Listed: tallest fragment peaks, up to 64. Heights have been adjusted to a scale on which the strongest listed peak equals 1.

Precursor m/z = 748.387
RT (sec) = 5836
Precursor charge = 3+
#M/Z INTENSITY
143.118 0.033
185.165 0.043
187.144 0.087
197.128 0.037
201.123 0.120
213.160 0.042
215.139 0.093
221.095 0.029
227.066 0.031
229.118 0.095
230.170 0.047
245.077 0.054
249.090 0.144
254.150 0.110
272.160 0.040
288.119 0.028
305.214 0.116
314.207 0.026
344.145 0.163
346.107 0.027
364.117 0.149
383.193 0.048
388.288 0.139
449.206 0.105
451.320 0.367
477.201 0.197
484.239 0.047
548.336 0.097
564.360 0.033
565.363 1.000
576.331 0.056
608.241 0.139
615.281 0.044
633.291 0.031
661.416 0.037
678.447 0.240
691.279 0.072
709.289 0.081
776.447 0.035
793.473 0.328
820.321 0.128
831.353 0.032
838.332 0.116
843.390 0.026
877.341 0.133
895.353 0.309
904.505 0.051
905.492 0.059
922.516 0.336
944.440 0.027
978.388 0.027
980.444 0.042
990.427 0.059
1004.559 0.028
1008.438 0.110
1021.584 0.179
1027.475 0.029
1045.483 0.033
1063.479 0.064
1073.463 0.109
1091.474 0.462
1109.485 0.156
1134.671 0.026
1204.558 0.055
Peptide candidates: {"M(+15.99)TDIMTEGITIVEDINK(+304.21)": "99%"}
PTMs: oxidation on M1 and a TMTpro tag on K17
Molecular formula: C89[13C]7H164N20[15N]2O34S2
Theoretical neutral mass: 2242.1397 Da
Backbone bonds with an ion: 15 of 16
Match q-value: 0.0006
Organism: Rattus norvegicus
Order not shown by the fragments: M1-T2
Peak annotations: 185.17 internal-IV-CO | 187.14 internal-IT-CO | 197.13 internal-IT-H2O | 201.12 internal-DI-CO | 213.16 internal-IV | 215.14 internal-IT | 221.10 a2 | 227.07 internal-ED-H2O | 229.12 internal-DI | 245.08 internal-ED | 249.09 b2 | 254.15 internal-GIT-H2O | 272.16 internal-GIT | 288.12 internal-TEG | 305.21 intact tag | 314.21 internal-TIV | 344.15 internal-VED | 346.11 b3-H2O | 364.12 b3 | 449.21 a4 | 451.32 y1 | 477.20 b4 | 548.34 y2-NH3 | 565.36 y2 | 608.24 b5 | 661.42 y3-NH3 | 678.45 y3 | 691.28 b6-H2O | 709.29 b6 | 776.45 y4-NH3 | 793.47 y4 | 820.32 b7-H2O | 831.35 b8-CH4SO | 838.33 b7 | 877.34 b8-H2O | 895.35 b8 | 904.51 y5-H2O | 905.49 y5-NH3 | 922.52 y5 | 944.44 b9-CH4SO | 980.44 a9 | 990.43 b9-H2O | 1004.56 y6-NH3 | 1008.44 b9 | 1021.58 y6 | 1045.48 b10-CH4SO | 1091.47 b10-H2O | 1109.49 b10 | 1134.67 y7 | 1204.56 b11-H2O

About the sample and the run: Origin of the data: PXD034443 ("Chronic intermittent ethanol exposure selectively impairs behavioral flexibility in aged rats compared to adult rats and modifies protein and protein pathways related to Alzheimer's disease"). Derived from Rattus norvegicus. Conditions of this sample: material: hippocampus; time: young adult (8 weeks old at start); tmt mix: ethanol gavage and water gavage rats; fraction: 12. The proteins had been digested by trypsin. Spectrometer: Q Exactive HF.